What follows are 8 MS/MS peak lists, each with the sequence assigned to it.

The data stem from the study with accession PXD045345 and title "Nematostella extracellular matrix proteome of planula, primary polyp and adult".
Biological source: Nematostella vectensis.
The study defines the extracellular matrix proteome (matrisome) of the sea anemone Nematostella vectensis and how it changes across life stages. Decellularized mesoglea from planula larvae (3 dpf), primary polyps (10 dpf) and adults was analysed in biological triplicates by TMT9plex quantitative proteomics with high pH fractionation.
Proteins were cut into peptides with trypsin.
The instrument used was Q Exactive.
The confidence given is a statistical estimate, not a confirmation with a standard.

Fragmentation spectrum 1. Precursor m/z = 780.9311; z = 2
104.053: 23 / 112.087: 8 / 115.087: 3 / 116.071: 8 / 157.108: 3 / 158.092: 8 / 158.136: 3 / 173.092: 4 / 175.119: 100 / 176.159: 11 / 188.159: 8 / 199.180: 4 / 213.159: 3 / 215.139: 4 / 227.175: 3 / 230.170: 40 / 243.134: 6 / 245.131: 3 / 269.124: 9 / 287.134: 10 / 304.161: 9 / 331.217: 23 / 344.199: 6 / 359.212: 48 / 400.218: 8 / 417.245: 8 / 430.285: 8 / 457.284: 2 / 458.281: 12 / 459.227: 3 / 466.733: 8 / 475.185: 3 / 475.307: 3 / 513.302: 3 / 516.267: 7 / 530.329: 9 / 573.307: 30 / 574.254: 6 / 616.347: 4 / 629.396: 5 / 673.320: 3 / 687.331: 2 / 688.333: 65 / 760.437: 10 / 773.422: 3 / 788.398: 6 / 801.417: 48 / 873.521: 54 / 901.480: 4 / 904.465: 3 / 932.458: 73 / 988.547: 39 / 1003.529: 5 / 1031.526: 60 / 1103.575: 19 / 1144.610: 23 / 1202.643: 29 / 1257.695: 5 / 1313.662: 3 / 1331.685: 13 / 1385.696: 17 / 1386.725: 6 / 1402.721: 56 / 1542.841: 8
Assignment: [+229.1629]-EVDDIMVIIER (99%)
Precursor error: +2.9 ppm
Backbone bonds with an ion: 10 of 10
From protein: Dynein axonemal heavy chain 7 (NEMVEDRAFT_v1g161999, A7RRR2)
Position in protein: 2543-2553
Ions assigned: 175.119 [y1]; 932.458 [b6]; 688.333 [b4]; 1031.526 [b7]; 873.521 [y7]; 359.212 [b1]; 801.417 [b5]; 230.170 [cleaved tag]; 988.547 [y8]; 573.307 [b3]; 1202.643 [y10]; 104.053 [imm M]; 1144.610 [b8]; 331.217 [a1]; 1103.575 [y9]; 458.281 [b2]; 287.134 [y2-NH3]; 760.437 [y6]; 530.329 [y4]; 304.161 [y2]; 158.092 [y1-NH3]; 417.245 [y3]; 430.285 [a2]; 400.218 [y3-NH3]; 112.087 [imm R-NH3]; 243.134 [int. IE]; 1386.725 [b10]; 344.199 [int. IMV]; 629.396 [y5]; 1257.695 [b9]; 1003.529 [a7]; 199.180 [int. II-CO]; 215.139 [int. IE-CO]; 513.302 [y4-NH3]; 459.227 [int. DIMV]; 157.108 [y1-H2O]; 475.185 [int. DDIM]; 773.422 [a5]; 904.465 [a6]; 227.175 [int. II]; 245.131 [int. IM]; 213.159 [int. VI]; 457.284 [int. IMVI]

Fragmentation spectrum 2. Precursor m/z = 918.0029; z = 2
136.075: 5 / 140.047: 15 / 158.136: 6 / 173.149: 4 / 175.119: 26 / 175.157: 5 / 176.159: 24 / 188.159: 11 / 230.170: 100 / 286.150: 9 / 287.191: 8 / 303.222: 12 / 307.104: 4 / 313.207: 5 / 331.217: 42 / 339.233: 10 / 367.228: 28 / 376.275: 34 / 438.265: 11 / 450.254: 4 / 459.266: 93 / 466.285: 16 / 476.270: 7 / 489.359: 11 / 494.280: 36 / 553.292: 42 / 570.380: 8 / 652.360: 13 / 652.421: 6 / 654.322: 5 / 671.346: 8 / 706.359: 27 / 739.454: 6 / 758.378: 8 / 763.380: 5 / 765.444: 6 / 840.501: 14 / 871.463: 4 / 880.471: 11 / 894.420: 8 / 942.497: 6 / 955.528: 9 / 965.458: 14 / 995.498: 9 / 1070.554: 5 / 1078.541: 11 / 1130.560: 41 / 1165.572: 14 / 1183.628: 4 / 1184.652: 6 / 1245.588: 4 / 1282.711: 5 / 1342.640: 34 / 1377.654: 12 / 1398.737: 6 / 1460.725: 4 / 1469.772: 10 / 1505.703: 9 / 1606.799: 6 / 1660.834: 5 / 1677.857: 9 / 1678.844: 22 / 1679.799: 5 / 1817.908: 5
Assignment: [+229.1629]-HADVIDDTSYLK[+229.1629] (99%)
Precursor error: +1.9 ppm
Backbone bonds with an ion: 11 of 11
From protein: Prohibitin (NEMVEDRAFT_v1g242223, A7S1L7)
Position in protein: 283-294
Ions assigned: 230.170 [cleaved tag]; 553.292 [b3]; 376.275 [y1]; 367.228 [b1]; 1165.572 [b9-H2O]; 840.501 [y5]; 652.360 [b4]; 438.265 [b2]; 1078.541 [b8-H2O]; 489.359 [y2]; 880.471 [b6]; 339.233 [a1]; 995.498 [b7]; 955.528 [y6]; 739.454 [y4]; 765.444 [b5]; 652.421 [y3]; 136.075 [imm Y]; 1070.554 [y7]; 1282.711 [y9]; 1183.628 [y8]

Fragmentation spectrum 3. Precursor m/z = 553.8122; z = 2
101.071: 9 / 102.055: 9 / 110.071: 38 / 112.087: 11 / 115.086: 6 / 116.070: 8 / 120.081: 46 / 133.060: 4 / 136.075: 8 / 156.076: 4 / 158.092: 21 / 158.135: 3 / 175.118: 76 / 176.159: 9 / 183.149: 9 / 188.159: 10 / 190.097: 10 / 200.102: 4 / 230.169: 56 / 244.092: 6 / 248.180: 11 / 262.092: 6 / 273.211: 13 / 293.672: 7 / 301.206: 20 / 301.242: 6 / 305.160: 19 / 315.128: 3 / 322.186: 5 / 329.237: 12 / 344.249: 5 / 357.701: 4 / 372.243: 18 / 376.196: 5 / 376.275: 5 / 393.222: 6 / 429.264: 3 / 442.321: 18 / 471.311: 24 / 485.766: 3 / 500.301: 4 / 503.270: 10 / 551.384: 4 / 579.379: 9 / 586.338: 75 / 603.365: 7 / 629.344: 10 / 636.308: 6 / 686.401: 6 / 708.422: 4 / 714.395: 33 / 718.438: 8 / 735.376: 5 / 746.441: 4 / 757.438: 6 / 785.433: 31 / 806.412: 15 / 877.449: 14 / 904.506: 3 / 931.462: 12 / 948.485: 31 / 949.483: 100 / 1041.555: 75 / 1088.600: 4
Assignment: [+229.1629]-AAVDQAFR (99%)
Precursor error: +1.4 ppm
Backbone bonds with an ion: 7 of 7
Ions assigned: 175.118 [y1]; 586.338 [b4]; 230.169 [cleaved tag]; 120.081 [imm F]; 714.395 [b5]; 785.433 [b6]; 471.311 [b3]; 158.092 [y1-NH3]; 301.206 [b1]; 305.160 [y2-NH3]; 372.243 [b2]; 806.412 [y7]; 273.211 [a1]; 112.087 [imm R-NH3]; 503.270 [y4-H2O]; 101.071 [imm Q]; 244.092 [int. DQ]; 636.308 [y5]; 757.438 [a6]; 686.401 [a5]; 393.222 [y3]; 322.186 [y2]; 344.249 [a2]; 735.376 [y6]; 376.196 [y3-NH3]; 200.102 [int. QA]; 315.128 [int. DQA]

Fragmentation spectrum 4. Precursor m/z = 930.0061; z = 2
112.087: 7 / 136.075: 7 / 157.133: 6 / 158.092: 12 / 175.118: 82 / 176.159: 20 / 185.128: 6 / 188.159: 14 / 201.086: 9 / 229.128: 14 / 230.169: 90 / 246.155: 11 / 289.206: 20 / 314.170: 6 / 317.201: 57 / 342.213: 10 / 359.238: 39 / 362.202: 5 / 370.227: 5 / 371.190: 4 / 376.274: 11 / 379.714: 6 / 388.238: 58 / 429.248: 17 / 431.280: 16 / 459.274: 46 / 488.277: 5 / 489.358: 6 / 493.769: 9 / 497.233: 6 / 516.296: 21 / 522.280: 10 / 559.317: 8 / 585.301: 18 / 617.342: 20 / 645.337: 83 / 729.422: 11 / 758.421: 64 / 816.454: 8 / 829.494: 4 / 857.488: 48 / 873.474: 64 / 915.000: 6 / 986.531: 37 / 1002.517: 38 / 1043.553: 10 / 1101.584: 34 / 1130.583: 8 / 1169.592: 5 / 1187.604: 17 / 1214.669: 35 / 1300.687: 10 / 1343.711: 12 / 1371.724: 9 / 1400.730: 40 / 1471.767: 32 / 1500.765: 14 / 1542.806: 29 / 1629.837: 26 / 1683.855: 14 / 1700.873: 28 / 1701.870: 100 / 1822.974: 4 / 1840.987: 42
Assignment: [+229.1629]-SAAGELVEGSGLAELAR (99%)
Precursor error: -1.2 ppm
Backbone bonds with an ion: 16 of 16
From protein: Uncharacterized protein (NEMVEDRAFT_v1g173776, A7SSA9)
Position in protein: 109-125
Ions assigned: 230.169 [cleaved tag]; 645.337 [b5]; 175.118 [y1]; 873.474 [y9]; 758.421 [b6]; 388.238 [b2]; 317.201 [b1]; 857.488 [b7]; 459.274 [b3]; 1400.730 [y14]; 359.238 [y3]; 1002.517 [y10]; 986.531 [b8]; 1214.669 [y12]; 1101.584 [y11]; 1471.767 [y15]; 1542.806 [y16]; 516.296 [b4]; 617.342 [a5]; 289.206 [a1]; 1187.604 [b11]; 431.280 [a3]; 229.128 [y2-NH3]; 1500.765 [b14]; 1343.711 [y13]; 158.092 [y1-NH3]; 729.422 [y7]; 246.155 [y2]; 1300.687 [b12]; 342.213 [y3-NH3]; 1043.553 [b9]; 1371.724 [b13]; 201.086 [int. AE]; 559.317 [y5]; 1130.583 [b10]; 816.454 [y8]; 112.087 [imm R-NH3]; 185.128 [int. LA]; 314.170 [int. LAE]; 157.133 [int. LA-CO]; 370.227 [b2-H2O]; 1169.592 [b11-H2O]; 488.277 [y4]; 829.494 [a7]; 371.190 [int. AGEL]

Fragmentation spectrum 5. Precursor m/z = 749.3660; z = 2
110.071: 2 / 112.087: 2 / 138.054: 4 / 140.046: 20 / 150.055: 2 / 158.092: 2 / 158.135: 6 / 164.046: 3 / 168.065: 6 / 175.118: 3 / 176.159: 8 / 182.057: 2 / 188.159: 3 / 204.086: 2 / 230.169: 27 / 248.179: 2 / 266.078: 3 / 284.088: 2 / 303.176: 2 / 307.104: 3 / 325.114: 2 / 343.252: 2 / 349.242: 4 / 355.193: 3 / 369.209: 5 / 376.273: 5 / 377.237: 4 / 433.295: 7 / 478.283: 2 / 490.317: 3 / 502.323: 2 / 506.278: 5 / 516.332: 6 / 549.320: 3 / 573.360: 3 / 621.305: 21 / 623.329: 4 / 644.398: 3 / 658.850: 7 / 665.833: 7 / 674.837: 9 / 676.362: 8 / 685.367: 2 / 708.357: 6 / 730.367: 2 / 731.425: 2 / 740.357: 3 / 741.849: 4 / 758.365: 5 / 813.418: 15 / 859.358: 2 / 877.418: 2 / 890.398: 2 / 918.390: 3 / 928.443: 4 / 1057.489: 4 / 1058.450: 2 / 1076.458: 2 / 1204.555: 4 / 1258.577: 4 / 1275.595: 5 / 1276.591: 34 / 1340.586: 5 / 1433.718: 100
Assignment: [+229.1629]-FEDHC[+57.0215]M[+15.9949]GK[+229.1629] (90%)
Precursor error: +1.1 ppm
Backbone bonds with an ion: 7 of 7
From protein: Uncharacterized protein (NEMVEDRAFT_v1g241995, A7S0I9)
Position in protein: 276-283
Ions assigned: 230.169 [cleaved tag]; 621.305 [b3]; 813.418 [y5-CH4SO]; 676.362 [y4-CH4SO]; 433.295 [y2]; 516.332 [y3-CH4SO]; 758.365 [b4]; 506.278 [b2]; 376.273 [y1]; 1057.489 [y7-CH4SO]; 377.237 [b1]; 349.242 [a1]; 928.443 [y6-CH4SO]; 740.357 [y4]; 918.390 [b5]; 877.418 [y5]; 478.283 [a2]; 730.367 [a4]; 1058.450 [b7-CH4SO]; 110.071 [imm H]; 890.398 [a5]

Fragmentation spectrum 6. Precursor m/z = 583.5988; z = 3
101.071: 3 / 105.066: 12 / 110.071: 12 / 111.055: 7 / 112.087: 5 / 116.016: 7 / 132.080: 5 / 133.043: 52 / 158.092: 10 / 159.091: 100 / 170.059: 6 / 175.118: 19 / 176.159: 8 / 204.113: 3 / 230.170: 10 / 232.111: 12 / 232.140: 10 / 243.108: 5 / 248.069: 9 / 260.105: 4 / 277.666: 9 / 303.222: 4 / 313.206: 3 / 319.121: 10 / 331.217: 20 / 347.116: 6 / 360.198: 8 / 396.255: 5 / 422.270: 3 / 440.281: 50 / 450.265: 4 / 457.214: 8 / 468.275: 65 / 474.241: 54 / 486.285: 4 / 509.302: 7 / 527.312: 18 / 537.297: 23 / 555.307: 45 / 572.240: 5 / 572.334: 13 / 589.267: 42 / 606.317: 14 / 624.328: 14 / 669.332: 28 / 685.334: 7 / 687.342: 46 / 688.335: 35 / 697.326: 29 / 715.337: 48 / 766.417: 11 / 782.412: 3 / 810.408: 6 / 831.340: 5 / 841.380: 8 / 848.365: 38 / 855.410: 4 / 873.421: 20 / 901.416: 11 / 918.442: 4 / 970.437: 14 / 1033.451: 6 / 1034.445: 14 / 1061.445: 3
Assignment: [+229.1629]-THSC[+57.0215]WC[+57.0215]VDNQGR (99%)
Precursor error: +1.4 ppm
Backbone bonds with an ion: 11 of 11
From protein: Thyroglobulin type-1 domain-containing protein (NEMVEDRAFT_v1g107566, A7S7C0)
Position in protein: 40-51
Ions assigned: 159.091 [imm W]; 468.275 [b2]; 474.241 [y4]; 133.043 [imm C(cam)]; 440.281 [a2]; 715.337 [b4]; 687.342 [a4]; 555.307 [b3]; 589.267 [y5]; 848.365 [y7]; 688.335 [y6]; 697.326 [b4-H2O]; 537.297 [b3-H2O]; 873.421 [a5]; 331.217 [b1]; 175.118 [y1]; 527.312 [a3]; 1034.445 [y8]; 232.111 [int. C[+57.0215]V-CO]; 110.071 [imm H]; 901.416 [b5]; 158.092 [y1-NH3]; 319.121 [int. C[+57.0215]W-CO]; 232.140 [y2]; 230.170 [cleaved tag]; 248.069 [int. SC[+57.0215]]; 360.198 [y3]; 457.214 [y4-NH3]; 347.116 [int. C[+57.0215]W]; 1033.451 [a6]; 112.087 [imm R-NH3]; 831.340 [y7-NH3]; 243.108 [int. NQ]; 572.240 [y5-NH3]; 450.265 [b2-H2O]; 303.222 [a1]; 260.105 [int. C[+57.0215]V]; 101.071 [imm Q]; 1061.445 [b6]

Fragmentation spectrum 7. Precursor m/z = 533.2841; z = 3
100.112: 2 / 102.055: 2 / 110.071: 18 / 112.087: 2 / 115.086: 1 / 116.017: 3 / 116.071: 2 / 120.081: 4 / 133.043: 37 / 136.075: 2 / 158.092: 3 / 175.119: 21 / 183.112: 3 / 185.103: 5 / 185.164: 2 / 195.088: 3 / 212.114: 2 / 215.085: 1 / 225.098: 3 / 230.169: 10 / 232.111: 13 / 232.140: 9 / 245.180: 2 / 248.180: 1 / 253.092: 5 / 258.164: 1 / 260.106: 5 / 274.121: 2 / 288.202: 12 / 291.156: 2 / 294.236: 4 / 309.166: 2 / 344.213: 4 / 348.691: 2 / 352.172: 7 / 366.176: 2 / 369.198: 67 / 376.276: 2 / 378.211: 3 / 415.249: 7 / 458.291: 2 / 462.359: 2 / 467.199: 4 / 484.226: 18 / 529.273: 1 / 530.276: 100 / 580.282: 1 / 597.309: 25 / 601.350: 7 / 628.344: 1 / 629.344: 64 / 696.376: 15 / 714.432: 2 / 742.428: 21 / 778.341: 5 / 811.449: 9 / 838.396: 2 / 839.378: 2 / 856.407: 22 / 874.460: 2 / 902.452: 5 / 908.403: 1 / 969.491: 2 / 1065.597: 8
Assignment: [+229.1629]-NADVIC[+57.0215]VIDHGR (99%)
Precursor error: +3.7 ppm
Backbone bonds with an ion: 11 of 11
Ions assigned: 530.276 [b3]; 369.198 [y3]; 629.344 [b4]; 133.043 [imm C(cam)]; 597.309 [y5]; 856.407 [y7]; 742.428 [b5]; 175.119 [y1]; 110.071 [imm H]; 484.226 [y4]; 696.376 [y6]; 232.111 [int. C[+57.0215]V-CO]; 230.169 [cleaved tag]; 232.140 [y2]; 601.350 [a4]; 415.249 [b2]; 352.172 [y3-NH3]; 253.092 [int. DH]; 902.452 [b6]; 185.103 [y3²⁺]; 260.106 [int. C[+57.0215]V]; 467.199 [y4-NH3]; 344.213 [b1]; 195.088 [int. HG]; 158.092 [y1-NH3]; 225.098 [int. DH-CO]; 714.432 [a5]; 112.087 [imm R-NH3]; 874.460 [a6]; 839.378 [y7-NH3]; 838.396 [y7-H2O]; 348.691 [y6²⁺]; 274.121 [int. IC[+57.0215]]; 969.491 [y8]; 366.176 [int. IDH]; 580.282 [y5-NH3]

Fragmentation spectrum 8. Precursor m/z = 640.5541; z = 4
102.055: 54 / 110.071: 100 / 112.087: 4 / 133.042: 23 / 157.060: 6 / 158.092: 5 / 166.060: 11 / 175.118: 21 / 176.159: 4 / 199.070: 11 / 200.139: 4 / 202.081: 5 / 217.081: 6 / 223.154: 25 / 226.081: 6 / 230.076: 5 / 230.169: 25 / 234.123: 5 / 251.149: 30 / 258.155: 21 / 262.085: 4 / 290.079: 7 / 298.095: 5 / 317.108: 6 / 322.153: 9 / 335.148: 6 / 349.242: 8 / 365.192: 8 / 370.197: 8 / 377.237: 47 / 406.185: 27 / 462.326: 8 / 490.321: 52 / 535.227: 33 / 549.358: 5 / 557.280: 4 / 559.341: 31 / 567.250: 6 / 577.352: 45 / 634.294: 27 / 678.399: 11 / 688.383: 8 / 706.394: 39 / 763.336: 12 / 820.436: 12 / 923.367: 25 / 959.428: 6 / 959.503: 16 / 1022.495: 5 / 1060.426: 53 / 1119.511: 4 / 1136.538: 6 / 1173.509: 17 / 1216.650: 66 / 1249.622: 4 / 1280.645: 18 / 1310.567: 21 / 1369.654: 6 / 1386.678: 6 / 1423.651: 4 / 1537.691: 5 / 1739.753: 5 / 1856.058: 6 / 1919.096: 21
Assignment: [+229.1629]-FLSENSDNIHIHC[+57.0215]EVEAC[+57.0215]R (99%)
Precursor error: +1.1 ppm
Backbone bonds with an ion: 17 of 18
From protein: ZP domain-containing protein (NEMVEDRAFT_v1g204835, A7S0C8)
Position in protein: 288-306
Ions assigned: 110.071 [imm H]; 102.055 [imm E]; 1060.426 [y8]; 490.321 [b2]; 377.237 [b1]; 577.352 [b3]; 706.394 [b4]; 535.227 [y4]; 559.341 [b3-H2O]; 251.149 [int. IH]; 406.185 [y3]; 634.294 [y5]; 223.154 [int. IH-CO]; 923.367 [y7]; 230.169 [cleaved tag]; 133.042 [imm C(cam)]; 1310.567 [y10]; 175.118 [y1]; 1173.509 [y9]; 763.336 [y6]; 820.436 [b5]; 678.399 [a4]; 199.070 [int. SE-H2O]; 349.242 [a1]; 688.383 [b4-H2O]; 365.192 [int. NIH]; 462.326 [a2]; 290.079 [int. C[+57.0215]E]; 1136.538 [b8]; 217.081 [int. SE]; 335.148 [y2]; 1369.654 [b10-NH3]; 1386.678 [b10]; 317.108 [int. NSD]; 549.358 [a3]; 298.095 [int. HC[+57.0215]]; 202.081 [int. NS]; 230.076 [int. DN]; 1739.753 [y14]; 1022.495 [b7]; 158.092 [y1-NH3]; 1537.691 [y12]; 1249.622 [b9]; 1119.511 [b8-NH3]; 1423.651 [y11]; 262.085 [int. C[+57.0215]E-CO]; 112.087 [imm R-NH3]